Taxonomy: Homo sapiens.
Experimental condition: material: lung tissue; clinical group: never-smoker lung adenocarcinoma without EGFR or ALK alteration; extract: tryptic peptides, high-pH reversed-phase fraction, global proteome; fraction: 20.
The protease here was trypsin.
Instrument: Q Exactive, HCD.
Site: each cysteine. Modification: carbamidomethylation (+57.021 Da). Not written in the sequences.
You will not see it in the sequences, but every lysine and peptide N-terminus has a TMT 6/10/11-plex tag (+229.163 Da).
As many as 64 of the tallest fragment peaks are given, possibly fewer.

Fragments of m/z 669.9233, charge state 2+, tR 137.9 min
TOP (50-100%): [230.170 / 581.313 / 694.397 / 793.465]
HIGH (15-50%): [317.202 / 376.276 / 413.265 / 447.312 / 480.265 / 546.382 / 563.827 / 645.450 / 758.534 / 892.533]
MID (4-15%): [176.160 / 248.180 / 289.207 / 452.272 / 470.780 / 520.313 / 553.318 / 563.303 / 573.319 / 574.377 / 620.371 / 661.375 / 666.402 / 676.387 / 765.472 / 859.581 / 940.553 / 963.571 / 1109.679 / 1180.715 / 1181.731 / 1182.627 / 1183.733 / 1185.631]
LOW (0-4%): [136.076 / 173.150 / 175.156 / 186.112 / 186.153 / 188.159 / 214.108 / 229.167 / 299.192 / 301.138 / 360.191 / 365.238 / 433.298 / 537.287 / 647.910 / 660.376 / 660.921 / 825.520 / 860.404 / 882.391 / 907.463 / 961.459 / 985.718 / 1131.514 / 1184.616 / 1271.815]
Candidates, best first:
#1 SYTLVVAK - almost certain, 99%
Modified residues: only the fixed ones; Elemental formula: C57[13C]8H109N11[15N]2O16; Precursor error: -0.3 ppm; Matched intensity: 73%; From protein: Band 4.1-like protein 2 (EPB41L2, O43491); Species: Homo sapiens; Neutral mass: 1337.832 Da
Fragment annotation: 230.170 cleaved tag; 694.397 b4; 793.465 b5; 581.313 b3; 447.312 y2; 546.382 y3; 376.276 y1; 317.202 b1; 645.450 y4; 892.533 b6; 480.265 b2; 758.534 y5; 452.272 a2; 859.581 y6; 289.207 a1; 963.571 b7; 666.402 a4; 676.387 b4-H2O; 553.318 a3; 563.303 b3-H2O; 765.472 a5; 660.921 prec-H2O^2; 136.076 Imm-Y